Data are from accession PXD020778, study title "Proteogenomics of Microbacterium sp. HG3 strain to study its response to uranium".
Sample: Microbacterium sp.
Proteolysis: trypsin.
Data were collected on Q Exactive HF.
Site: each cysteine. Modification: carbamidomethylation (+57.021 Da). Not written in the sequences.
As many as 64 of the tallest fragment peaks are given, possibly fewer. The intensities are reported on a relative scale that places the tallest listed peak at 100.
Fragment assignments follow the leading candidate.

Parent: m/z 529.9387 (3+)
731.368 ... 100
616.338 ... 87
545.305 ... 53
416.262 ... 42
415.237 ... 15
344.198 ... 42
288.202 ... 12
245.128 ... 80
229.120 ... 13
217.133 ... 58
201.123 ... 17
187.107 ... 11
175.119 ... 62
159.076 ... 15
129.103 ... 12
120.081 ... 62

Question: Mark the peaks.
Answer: [(175.12, "y1"), (288.20, "y2"), (416.26, "y3"), (545.31, "y4"), (616.34, "y5"), (731.37, "y6"), (229.12, "b2"), (201.12, "a2"), (217.13, "internal PF-CO"), (245.13, "internal PF"), (344.20, "internal PFV"), (415.24, "internal PFVA"), (120.08, "imm F")]

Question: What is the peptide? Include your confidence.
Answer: LDPFVADVDAEQLR
How sure: 99%
Other contenders: none found

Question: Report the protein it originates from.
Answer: Pyruvate dehydrogenase (Acetyl-transferring) E1 component subunit alpha (pdhA, A0AAJ6AQU3, Microbacterium maritypicum), residues 34 to 47; it is shared, with other genes numbering 1.

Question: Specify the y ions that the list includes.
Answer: y1, y2, y3, y4, y5 and y6.

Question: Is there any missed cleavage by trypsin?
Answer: Count: 0.

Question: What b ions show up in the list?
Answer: b2.